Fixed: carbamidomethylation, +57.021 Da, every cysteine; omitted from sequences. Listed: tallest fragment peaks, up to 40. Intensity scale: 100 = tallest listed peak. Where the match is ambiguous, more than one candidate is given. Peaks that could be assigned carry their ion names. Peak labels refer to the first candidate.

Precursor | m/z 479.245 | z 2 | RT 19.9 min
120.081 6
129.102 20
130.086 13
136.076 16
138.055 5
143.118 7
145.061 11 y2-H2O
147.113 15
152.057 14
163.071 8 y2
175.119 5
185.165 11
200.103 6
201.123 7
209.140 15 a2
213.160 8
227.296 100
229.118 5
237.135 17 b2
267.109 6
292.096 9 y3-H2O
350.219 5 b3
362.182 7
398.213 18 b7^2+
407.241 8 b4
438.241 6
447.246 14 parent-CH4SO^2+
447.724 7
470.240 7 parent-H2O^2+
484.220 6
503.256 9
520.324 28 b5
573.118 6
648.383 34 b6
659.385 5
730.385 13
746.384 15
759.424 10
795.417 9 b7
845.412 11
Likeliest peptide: HVIGLQM[+15.9949]GS
Certainty: firm, 99%
Also possible: none close
Modifications: oxidation on M7; Chemical formula: C40H68N12O13S; Theoretical neutral mass: 956.4750 Da; Intensity explained: 35%; Protein's organism: Homo sapiens; Specificity: one end was not made by the enzyme

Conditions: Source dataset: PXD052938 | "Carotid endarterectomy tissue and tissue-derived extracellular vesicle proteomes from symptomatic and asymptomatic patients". The sample derives from Homo sapiens. For digestion, trypsin was used. Instrument: Orbitrap Exploris 480 (fragmentation by HCD).